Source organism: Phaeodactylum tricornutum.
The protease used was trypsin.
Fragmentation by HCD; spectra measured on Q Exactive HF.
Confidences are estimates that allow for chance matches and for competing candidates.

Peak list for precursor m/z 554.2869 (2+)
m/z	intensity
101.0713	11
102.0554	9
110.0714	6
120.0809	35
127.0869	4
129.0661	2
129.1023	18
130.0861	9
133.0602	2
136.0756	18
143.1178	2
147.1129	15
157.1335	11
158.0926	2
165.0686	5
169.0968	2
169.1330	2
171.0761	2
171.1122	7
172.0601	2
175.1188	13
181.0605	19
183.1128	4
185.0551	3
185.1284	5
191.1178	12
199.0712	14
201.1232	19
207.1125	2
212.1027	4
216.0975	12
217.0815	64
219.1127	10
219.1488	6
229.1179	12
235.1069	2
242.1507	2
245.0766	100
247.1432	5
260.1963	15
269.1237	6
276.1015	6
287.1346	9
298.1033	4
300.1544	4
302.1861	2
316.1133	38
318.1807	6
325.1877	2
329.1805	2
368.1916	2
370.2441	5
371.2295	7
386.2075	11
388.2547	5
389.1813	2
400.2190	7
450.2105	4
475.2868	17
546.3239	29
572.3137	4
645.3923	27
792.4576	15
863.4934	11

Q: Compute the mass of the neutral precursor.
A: 1106.559 Da, the result of (m/z minus 1.00728) times 2.

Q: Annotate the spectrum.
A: 147.1129: y1 +K, 260.1963: y2 +L, 388.2547: y3 +Q, 475.2868: y4 +S, 546.3239: y5 +A, 645.3923: y6 +V, 792.4576: y7 +F, 863.4934: y8 +A, 245.0766: b2 +DE, 316.1133: b3 +A, 129.1023: y1-H2O, 130.0861: y1-NH3, 370.2441: y3-H2O, 371.2295: y3-NH3, 298.1033: b3-H2O, 217.0815: a2, 143.1178: internal VA-CO, 171.1122: internal VA, 191.1178: internal AF-CO, 216.0975: internal SQ, 219.1127: internal AF, 219.1488: internal FV-CO, 242.1507: internal QL, 247.1432: internal FV, 269.1237: internal ASQ-H2O, 287.1346: internal ASQ, 318.1807: internal AFV, 329.1805: internal SQL, 400.2190: internal ASQL, 101.0713: Imm-Q, 102.0554: Imm-E, 120.0809: Imm-F

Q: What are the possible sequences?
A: DEAFVASQLK
How sure: high, 99%

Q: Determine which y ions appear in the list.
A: y1, y2, y3, y4, y5, y6, y7 and y8.

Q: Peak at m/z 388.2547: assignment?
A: m/z 388.2547 represents y3, namely the last 3 residues (QLK), charge 1+.